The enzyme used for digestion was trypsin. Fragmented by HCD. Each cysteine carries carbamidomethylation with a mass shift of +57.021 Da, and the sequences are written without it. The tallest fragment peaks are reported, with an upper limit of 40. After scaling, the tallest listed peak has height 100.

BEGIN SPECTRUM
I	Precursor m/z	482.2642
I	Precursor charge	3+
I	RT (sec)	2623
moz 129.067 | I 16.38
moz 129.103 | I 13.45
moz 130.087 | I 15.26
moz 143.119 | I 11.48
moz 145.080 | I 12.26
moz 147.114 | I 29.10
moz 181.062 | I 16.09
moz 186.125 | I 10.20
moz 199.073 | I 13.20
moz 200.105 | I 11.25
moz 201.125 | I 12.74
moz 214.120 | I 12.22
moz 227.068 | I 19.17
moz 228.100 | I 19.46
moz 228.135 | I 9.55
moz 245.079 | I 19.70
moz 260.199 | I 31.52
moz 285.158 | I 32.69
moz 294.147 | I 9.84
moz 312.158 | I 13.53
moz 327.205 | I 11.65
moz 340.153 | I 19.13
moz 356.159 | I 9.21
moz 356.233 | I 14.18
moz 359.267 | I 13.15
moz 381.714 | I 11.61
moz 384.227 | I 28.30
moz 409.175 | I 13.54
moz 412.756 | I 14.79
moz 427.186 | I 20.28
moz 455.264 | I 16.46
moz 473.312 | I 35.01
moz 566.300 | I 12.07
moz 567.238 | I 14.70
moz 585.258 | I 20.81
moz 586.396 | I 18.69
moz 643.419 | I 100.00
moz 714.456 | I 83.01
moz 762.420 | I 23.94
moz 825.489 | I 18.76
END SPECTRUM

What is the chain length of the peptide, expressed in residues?
14 amino acid residues.

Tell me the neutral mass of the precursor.
1443.771 Da; that is (m/z − 1.00728) times 3.

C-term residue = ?
Lysine (K).

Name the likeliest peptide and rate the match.
EDLSGTQAGLNVIK
Posterior probability: 99%

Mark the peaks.
internal AG (129.067), y1-H2O (129.103), y1-NH3 (130.087), y1 (147.114), internal NV-CO (186.125), internal QA (200.105), internal LS (201.125), internal NV (214.120), b2-H2O (227.068), internal LN (228.135), b2 (245.079), y2 (260.199), internal GLN (285.158), internal LNV (327.205), b3-H2O (340.153), y3 (359.267), internal GLNV (384.227), b4-H2O (427.186), y4 (473.312), b6-H2O (585.258), y5 (586.396), y6 (643.419), y7 (714.456), y8-NH3 (825.489)